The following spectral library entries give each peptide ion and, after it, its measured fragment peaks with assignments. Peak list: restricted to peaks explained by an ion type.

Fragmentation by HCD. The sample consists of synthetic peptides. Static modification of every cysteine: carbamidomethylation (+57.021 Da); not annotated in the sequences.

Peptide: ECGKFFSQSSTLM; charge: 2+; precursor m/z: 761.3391
[
150.058=0.14 = y1
215.139=0.12 = int(TL)
263.142=0.61 = y2
290.080=0.13 = b2
364.190=0.12 = y3
389.204=0.09 = int(SSTL)
451.219=0.09 = y4
527.226=0.17 = b9-H2O++
538.253=0.16 = y5
621.267=1.00 = b11-H2O++
630.273=0.39 = b11++
666.313=0.11 = y6
677.808=0.71 = b12-H2O++
686.814=0.38 = b12++
751.323=0.28 = b6-H2O
752.327=0.32 = precursor-H2O++
769.333=0.28 = b6
856.366=0.10 = b7
966.411=0.12 = b8-H2O
984.419=0.17 = b8
1053.441=0.10 = b9-H2O
1071.460=0.10 = b9
1140.484=0.08 = b10-H2O
1158.482=0.11 = b10
1232.594=0.11 = y11
1241.525=0.26 = b11-H2O
1259.539=0.27 = b11
]
Posterior probability: 0.99

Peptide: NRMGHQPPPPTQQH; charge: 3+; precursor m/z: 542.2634
[
110.071=0.01 = Imm-H
156.077=0.07 = y1
195.113=0.01 = int(PP)
298.640=0.02 = b5++
354.177=0.05 = y6++
362.669=0.63 = b6++
402.704=0.09 = y7++
411.195=0.17 = b7++
442.224=0.01 = y8-H2O++
442.719=0.02 = y8-NH3++
451.230=1.00 = y8++
459.722=0.06 = b8++
506.254=0.04 = y9-H2O++
515.260=0.01 = y9++
536.261=0.05 = precursor-H2O+++
536.589=0.25 = precursor-NH3+++
596.272=0.15 = b5
610.295=0.03 = y5
662.324=0.01 = b12-H2O++
671.328=0.03 = b12++
696.335=0.03 = a6
707.349=0.13 = y6
724.331=0.55 = b6
726.844=0.01 = b13-NH3++
735.357=0.08 = b13++
804.400=0.16 = y7
901.453=0.27 = y8
]
Posterior probability: 0.99

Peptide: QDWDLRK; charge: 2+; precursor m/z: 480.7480
[
129.102=0.07 = y1-H2O
130.086=0.03 = y1-NH3
147.113=0.05 = y1
159.092=0.31 = Imm-W
216.098=0.04 = a2
226.082=0.13 = b2-H2O
227.065=0.09 = b2-NH3
244.093=0.09 = b2
266.166=0.01 = y4++
270.192=0.02 = int(LR)
274.117=0.02 = int(DW-CO)
286.187=0.02 = y2-NH3
302.113=0.04 = int(DW)
303.214=0.09 = y2
350.692=0.09 = y5-NH3++
359.206=0.15 = y5++
385.218=0.02 = int(DLR)
398.287=0.02 = y3-H2O
398.690=0.03 = b6-H2O++
399.271=0.02 = y3-NH3
407.696=0.24 = b6++
412.163=0.03 = b3-H2O
413.146=0.05 = b3-NH3
416.298=0.53 = y3
416.719=0.06 = y6++
471.743=0.61 = precursor-H2O++
472.237=1.00 = precursor-NH3++
513.315=0.05 = y4-H2O
527.188=0.17 = b4-H2O
531.325=0.35 = y4
571.297=0.02 = int(WDLR)
700.381=0.03 = y5-NH3
717.404=0.28 = y5
797.358=0.04 = b6-NH3
814.389=0.03 = b6
832.430=0.13 = y6
]
Posterior probability: 0.99

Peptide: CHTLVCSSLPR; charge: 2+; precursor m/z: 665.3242
[
110.071=0.03 = Imm-H
175.119=0.06 = y1
215.138=0.06 = int(TL)
272.171=0.11 = y2
298.097=0.60 = b2
385.256=0.02 = y3
399.145=0.14 = b3
484.232=0.03 = a4
494.220=0.05 = b4-H2O
512.229=0.10 = b4
559.319=0.04 = y5
585.308=0.07 = y10++
611.299=0.09 = b5
656.318=1.00 = precursor-H2O++
719.349=0.23 = y6
771.326=0.03 = b6
818.417=0.20 = y7
931.504=0.24 = y8
1014.539=0.06 = y9-H2O
1032.550=0.42 = y9
1058.473=0.03 = b9
]
Posterior probability: 0.99

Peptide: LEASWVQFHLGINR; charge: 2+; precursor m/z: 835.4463
[
159.091=0.17 = Imm-W
175.119=0.22 = y1
215.139=0.31 = a2
243.134=0.54 = b2
246.124=0.05 = int(SW-CO)
274.121=0.16 = int(SW)
288.120=0.06 = int(EAS)
289.162=0.16 = y2
314.172=0.21 = b3
327.145=0.13 = int(ASW-H2O)
345.156=0.05 = int(ASW)
373.190=0.06 = int(SWV)
383.193=0.12 = b4-H2O
401.204=0.14 = b4
459.269=0.50 = y4
484.263=0.09 = y8-NH3++
542.308=0.13 = y9++
559.287=0.12 = a5
569.271=0.11 = b5-H2O
572.354=0.40 = y5
587.282=0.06 = b5
626.830=0.05 = y10-NH3++
635.343=0.08 = y10++
635.847=0.11 = y10++ isotope
668.347=0.06 = b6-H2O
678.861=0.14 = y11++
709.412=0.67 = y6
714.384=0.20 = y12++
826.442=0.09 = precursor-H2O++
826.939=0.16 = precursor-NH3++
856.480=0.66 = y7
967.521=0.16 = y8-NH3
984.537=1.00 = y8
1066.584=0.05 = y9-NH3
1083.606=0.76 = y9
1098.534=0.05 = b9
1268.652=0.05 = b11
1269.682=0.25 = y10
1356.725=0.18 = y11
1427.744=0.13 = y12
]
Posterior probability: 0.99